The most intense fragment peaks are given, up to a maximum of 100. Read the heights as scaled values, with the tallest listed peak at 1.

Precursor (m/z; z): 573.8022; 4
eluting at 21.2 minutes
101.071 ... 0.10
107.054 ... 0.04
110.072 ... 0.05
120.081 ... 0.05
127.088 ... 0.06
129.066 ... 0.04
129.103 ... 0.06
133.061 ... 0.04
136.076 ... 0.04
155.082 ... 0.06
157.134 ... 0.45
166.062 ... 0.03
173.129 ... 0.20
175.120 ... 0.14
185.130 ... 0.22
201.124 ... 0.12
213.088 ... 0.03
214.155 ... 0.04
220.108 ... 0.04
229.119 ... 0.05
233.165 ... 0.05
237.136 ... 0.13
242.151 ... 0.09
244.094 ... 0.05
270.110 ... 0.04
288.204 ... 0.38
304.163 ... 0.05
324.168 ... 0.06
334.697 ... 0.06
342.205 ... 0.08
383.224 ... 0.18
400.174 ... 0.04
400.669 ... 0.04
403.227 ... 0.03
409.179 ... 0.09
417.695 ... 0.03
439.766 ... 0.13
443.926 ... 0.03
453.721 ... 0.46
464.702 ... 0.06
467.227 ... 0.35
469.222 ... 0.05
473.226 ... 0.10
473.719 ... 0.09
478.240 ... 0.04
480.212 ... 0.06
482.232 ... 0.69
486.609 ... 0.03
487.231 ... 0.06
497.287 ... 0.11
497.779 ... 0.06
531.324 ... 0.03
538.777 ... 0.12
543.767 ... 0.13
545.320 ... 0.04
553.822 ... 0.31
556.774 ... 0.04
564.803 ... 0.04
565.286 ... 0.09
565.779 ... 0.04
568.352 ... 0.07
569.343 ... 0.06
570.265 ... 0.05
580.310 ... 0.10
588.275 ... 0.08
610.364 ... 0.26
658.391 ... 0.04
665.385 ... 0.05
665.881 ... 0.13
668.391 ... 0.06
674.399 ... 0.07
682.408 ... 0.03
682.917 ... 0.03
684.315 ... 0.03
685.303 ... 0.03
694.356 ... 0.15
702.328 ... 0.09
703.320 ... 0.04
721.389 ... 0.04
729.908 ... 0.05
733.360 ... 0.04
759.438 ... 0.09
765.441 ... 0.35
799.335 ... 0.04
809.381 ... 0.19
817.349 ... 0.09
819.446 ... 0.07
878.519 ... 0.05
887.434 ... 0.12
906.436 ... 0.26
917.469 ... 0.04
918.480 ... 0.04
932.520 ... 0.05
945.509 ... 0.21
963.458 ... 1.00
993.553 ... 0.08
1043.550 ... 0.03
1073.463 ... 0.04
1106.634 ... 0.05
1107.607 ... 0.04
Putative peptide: VHSYTNDQQILDLPHKDLR
Certainty: 99%
Mods: none | Chemical formula: C100H158N30O32 | Mass error: +6.0 ppm | Matched intensity: 34% | Bonds covered: 17 of 18 | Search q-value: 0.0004 | Measured neutral mass: 2291.180 Da | Cleavage: one end was not made by the enzyme | Residues whose order the peaks leave open: V1-H2
Fragment assignments: 288.204 = y(2)+, 765.441 = y(6)+, 553.822 = y(9)++, 610.364 = y(10)++, 383.224 = y(6)++, 175.120 = y(1)+, 439.766 = y(7)++, 237.136 = b(2)+, 665.881 = y(11)-NH3++, 101.071 = imm Q, 409.179 = b(7)++, 702.328 = b(6)+, 817.349 = b(7)+, 993.553 = y(8)+, 588.275 = b(5)+, 342.205 = int ILD, 674.399 = y(11)++, 668.391 = y(5)+, 487.231 = b(4)+, 334.697 = y(5)++, 324.168 = b(3)+, 469.222 = b(4)-H2O+, 570.265 = b(5)-H2O+, 878.519 = y(7)+, 1106.634 = y(9)+, 110.072 = imm H, 665.385 = y(11)-H2O++, 729.908 = y(12)-NH3++, 478.240 = int PHKD, 799.335 = b(7)-H2O+, 400.174 = b(7)-H2O++, 400.669 = b(7)-NH3++, 136.076 = imm Y, 1073.463 = b(9)+, 531.324 = y(4)+, 685.303 = b(6)-NH3+, 684.315 = b(6)-H2O+, 403.227 = y(3)+

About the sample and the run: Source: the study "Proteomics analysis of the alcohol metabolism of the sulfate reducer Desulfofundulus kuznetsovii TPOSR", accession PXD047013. Sample: Desulfofundulus sp. TPOSR. The sample: strain: TPOSR (DSM 110707); genome: GCF_011393055.1; material: cells; treatment: methanol (20 mM) as electron donor; time: mid-exponential phase. Protease for the digest: trypsin. Data were collected with HCD fragmentation on Orbitrap Exploris 480.